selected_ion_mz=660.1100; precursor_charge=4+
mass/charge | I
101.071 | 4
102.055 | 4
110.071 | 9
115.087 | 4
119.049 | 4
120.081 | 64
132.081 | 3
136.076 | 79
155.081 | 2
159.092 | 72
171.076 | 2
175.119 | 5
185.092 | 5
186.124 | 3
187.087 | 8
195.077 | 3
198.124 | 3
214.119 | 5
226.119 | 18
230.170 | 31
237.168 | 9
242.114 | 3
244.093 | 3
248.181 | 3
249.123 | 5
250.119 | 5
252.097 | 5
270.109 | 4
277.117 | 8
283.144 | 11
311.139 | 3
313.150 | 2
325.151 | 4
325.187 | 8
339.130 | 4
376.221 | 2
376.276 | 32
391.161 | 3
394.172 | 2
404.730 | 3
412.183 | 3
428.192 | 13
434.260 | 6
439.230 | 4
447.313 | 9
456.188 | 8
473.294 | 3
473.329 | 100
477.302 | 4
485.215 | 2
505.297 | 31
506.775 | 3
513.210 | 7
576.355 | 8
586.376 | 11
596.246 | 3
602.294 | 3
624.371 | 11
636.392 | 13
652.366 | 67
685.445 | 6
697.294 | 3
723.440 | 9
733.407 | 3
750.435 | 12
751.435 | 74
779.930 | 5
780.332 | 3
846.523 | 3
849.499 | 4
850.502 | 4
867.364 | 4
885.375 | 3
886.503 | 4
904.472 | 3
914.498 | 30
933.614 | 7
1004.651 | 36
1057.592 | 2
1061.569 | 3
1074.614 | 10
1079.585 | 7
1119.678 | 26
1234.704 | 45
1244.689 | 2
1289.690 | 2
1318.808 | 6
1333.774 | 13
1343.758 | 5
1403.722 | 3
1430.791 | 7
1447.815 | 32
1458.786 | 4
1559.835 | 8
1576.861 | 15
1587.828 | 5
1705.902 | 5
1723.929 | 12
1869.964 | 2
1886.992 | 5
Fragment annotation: immonium E at 102.06; immonium F at 120.08; immonium Y at 136.08; internal NV-CO at 186.12; internal NV at 214.12; whole tag at 230.17; internal EN at 244.09; internal FE-CO at 249.12; internal FE at 277.12; internal YF-CO at 283.14; internal YF at 311.14; y1 at 376.28; internal FEN at 391.16; b2 at 434.26; y2 at 447.31; a3 at 477.30; b3 at 505.30; y3 at 576.36; a4 at 624.37; b4 at 652.37; a5 at 723.44; b5 at 751.44; y10-H2O++ at 779.93; a6 at 886.50; b6 at 914.50; y4 at 933.61; y5 at 1004.65; b7 at 1061.57; y6 at 1119.68; y7 at 1234.70; y8 at 1333.77; b10 at 1403.72; y9-NH3 at 1430.79; y9 at 1447.82; y10-NH3 at 1559.84; y10 at 1576.86; y11 at 1723.93; y12-NH3 at 1869.96; y12 at 1886.99
Leading candidate: (+229.16)-GFAFVYFENVDDAK(+229.16)EAK(+229.16)
Confidence: firm
Chemical formula: C115[13C]12H188N23[15N]3O34
Error: +0.5 ppm
Matched intensity: 61%
Backbone bonds with an ion: 15 of 16
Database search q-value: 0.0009
Protein match: Transformer-2 protein homolog beta (TRA2B, P62995)
Species: Homo sapiens
Neutral mass: 2636.411 Da
Order not shown by the fragments: G1-F2

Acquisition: Organism(s): Homo sapiens. Sample conditions: material: esophageal biopsy; multiplexed: Barrett's esophagus, paired adjacent normal and non-Barrett's control biopsies. The digest was prepared with trypsin. Instrument of acquisition: Q Exactive HF-X. Fragment peaks have been charge-reduced to 1+ wherever their charge could be determined.